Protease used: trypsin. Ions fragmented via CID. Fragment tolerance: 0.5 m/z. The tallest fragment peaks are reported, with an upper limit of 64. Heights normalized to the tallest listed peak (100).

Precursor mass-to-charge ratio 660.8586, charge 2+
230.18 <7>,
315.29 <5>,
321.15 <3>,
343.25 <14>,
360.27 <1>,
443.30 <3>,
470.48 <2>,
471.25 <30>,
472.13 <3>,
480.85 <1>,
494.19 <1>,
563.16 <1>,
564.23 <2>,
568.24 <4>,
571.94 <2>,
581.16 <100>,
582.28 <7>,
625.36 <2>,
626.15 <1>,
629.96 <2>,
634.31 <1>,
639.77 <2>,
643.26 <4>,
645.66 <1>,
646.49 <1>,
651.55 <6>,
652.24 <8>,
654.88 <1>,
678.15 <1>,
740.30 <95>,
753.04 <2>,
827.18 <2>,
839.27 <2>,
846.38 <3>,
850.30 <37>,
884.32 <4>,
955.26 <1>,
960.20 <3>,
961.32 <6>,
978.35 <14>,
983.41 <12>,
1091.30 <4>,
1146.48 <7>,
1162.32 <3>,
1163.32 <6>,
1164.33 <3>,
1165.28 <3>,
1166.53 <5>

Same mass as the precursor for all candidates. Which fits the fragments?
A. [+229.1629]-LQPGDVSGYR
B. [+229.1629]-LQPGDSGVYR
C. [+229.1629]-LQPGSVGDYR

B - [+229.1629]-LQPGDSGVYR. The matched b and y ions number 12 for A, 14 for B and 9 for C.

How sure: 99%
Ion assignments: a(1) 315.29, y(2)-NH3 321.15, b(1) 343.25, a(2) 443.30, b(2) 471.25, b(2) iso1 472.13, y(4) 494.19, y(5)-H2O 563.16, b(3) 568.24, y(5) 581.16, y(5) iso1 582.28, b(4) 625.36, b(5) 740.30, y(8) 850.30, b(7) 884.32, y(9)-NH3 961.32, y(9) 978.35, b(8) 983.41, b(9) 1146.48